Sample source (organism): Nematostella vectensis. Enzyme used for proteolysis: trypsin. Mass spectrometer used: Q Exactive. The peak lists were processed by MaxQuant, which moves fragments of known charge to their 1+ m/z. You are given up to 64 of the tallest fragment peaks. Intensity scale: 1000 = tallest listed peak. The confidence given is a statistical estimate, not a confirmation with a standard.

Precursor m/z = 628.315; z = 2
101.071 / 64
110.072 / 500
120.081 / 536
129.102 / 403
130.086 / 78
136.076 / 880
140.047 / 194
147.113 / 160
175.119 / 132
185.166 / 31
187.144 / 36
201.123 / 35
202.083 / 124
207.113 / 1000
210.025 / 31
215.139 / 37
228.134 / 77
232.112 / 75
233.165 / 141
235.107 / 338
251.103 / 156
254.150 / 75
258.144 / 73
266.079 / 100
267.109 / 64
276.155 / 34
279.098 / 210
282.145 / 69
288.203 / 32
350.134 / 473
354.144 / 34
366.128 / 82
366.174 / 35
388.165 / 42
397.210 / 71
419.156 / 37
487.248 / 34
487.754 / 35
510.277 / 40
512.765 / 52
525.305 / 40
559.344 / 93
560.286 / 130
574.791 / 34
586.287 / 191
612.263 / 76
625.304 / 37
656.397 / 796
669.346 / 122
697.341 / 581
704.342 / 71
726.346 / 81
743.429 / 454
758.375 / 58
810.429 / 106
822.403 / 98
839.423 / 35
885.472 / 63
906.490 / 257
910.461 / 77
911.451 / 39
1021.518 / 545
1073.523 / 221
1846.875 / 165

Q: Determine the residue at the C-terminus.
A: Lysine, symbol K.

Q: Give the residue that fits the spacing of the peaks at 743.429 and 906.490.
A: Gap 163.061: tyrosine (Y), residue mass 163.063.

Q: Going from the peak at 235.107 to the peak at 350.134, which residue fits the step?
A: The residue matching the gap of 115.027 is aspartate (D), residue mass 115.027.

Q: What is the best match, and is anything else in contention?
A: AYDYSPPTTIK
Match probability: 0.99
Other candidates: none

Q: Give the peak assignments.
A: 147.113 y1 | 559.344 y5 | 656.397 y6 | 743.429 y7 | 906.490 y8 | 1021.518 y9 | 235.107 b2 | 350.134 b3 | 129.102 y1-H2O | 130.086 y1-NH3 | 207.113 a2 | 187.144 internal TI-CO | 215.139 internal TI | 251.103 internal YS | 279.098 internal YD | 282.145 internal SPP | 366.128 internal DYS | 397.210 internal PPTT | 136.076 imm(Y)

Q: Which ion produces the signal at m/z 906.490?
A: The signal at m/z 906.490 is annotated y8: the last 8 residues (YSPPTTIK), charge 1+.

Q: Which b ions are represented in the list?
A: b2 and b3.